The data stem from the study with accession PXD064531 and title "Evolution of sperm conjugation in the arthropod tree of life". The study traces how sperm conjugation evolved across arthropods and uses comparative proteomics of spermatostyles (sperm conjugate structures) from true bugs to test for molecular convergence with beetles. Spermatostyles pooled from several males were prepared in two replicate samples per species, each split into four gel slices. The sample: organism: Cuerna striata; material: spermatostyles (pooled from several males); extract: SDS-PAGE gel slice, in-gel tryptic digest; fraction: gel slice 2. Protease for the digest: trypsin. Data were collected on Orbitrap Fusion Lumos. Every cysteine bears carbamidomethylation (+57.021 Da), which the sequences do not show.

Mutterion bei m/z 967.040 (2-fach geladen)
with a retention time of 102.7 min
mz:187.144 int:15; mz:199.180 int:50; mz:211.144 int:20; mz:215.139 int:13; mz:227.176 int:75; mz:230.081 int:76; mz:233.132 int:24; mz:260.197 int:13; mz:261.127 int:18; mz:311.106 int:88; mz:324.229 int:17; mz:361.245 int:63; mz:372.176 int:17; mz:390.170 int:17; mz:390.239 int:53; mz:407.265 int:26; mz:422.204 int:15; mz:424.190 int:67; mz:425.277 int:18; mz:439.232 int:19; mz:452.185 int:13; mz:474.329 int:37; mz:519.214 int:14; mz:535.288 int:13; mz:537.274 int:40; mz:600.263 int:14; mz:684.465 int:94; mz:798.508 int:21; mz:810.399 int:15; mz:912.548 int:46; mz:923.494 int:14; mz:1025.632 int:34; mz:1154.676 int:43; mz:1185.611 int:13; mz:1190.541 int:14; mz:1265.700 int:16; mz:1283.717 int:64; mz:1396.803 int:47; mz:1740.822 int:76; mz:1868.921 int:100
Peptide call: ILYM[Oxidation]IEEINNPLITIK (99%)
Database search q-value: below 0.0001
Explained peaks:
  187.144 internal IT-CO
  199.180 a2+
  211.144 internal PL
  215.139 internal IT
  227.176 b2+
  233.132 internal M[Oxidation]I-CO
  260.197 y2+
  261.127 internal M[Oxidation]I
  311.106 internal YM[Oxidation]
  324.229 internal PLI
  361.245 y3+
  372.176 internal IEE
  390.170 internal M[Oxidation]IE
  390.239 b3+
  424.190 internal LYM[Oxidation]
  425.277 internal PLIT
  439.232 internal INNP
  474.329 y4+
  519.214 internal M[Oxidation]IEE
  537.274 b4+
  684.465 y6+
  798.508 y7+
  912.548 y8+
  1025.632 y9+
  1154.676 y10+
  1185.611 b10-CH4SO+
  1265.700 y11-H2O+
  1283.717 y11+
  1396.803 y12+